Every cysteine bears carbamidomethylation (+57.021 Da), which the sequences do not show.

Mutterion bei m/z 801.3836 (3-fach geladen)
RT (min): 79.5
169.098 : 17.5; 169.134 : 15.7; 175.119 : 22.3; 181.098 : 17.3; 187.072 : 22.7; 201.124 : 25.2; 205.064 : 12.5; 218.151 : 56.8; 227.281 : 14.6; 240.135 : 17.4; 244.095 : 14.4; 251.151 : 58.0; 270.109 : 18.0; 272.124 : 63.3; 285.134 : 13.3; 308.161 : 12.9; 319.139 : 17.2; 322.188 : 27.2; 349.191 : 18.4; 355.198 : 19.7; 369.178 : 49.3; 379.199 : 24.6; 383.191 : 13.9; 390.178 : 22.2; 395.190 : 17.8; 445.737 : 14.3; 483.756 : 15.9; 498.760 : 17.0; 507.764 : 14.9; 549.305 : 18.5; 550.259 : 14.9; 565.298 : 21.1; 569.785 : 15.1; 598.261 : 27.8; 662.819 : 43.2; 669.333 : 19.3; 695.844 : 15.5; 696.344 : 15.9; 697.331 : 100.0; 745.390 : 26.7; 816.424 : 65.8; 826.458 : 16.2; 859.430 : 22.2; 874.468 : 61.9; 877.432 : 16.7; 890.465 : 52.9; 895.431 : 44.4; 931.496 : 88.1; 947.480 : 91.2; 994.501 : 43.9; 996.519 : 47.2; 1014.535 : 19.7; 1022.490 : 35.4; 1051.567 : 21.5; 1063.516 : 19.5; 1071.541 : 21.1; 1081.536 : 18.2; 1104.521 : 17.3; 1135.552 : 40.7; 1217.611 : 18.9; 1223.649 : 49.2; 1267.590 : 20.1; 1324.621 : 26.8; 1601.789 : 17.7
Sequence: VPTDHFPTVSGEGM[Oxidation]GPDLSLMAK
Probability correct: 0.70
Runners-up: VPTDHFPTVSGEGMGPDLSLM[Oxidation]AK, probability 0.25
Protein match: Cytochrome c1 (petC, P13627)
Precursor neutral mass: 2401.129 Da
Fragment annotation for the leading candidate:
* 697.331 = b6
* 931.496 = y9
* 874.468 = y8
* 218.151 = y2
* 895.431 = b8
* 994.501 = b9
* 662.819 = b13^2
* 1135.552 = y11
* 598.261 = int. PTDHF
* 1324.621 = b13
* 201.124 = y2-17
* 1267.590 = b12
* 1014.535 = y10-64
* 1063.516 = b10-18
* 669.333 = a6
* 549.305 = y5
* 349.191 = y3
* 1081.536 = b10
* 270.109 = int. GPD
* 395.190 = b4-18
* 877.432 = b8-18
* 169.134 = a2
* 569.785 = b11^2
* 550.259 = b5
* 244.095 = int. GEG
* 383.191 = int. GPDL

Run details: Origin (species): Paracoccus denitrificans PD1222. Mid-exponential cells in minimal medium with succinate or glycolate; SDS lysis with heat and sonication, TCEP reduction, iodoacetamide alkylation, SP3 cleanup, trypsin digestion, C18 desalting; LC-MS/MS on Q Exactive. Recorded for this sample: strain: PD1222; material: cells; time: mid-exponential phase; extract: SDS lysate, tryptic peptides (SP3). The enzyme used for digestion was trypsin. MS used: Q Exactive.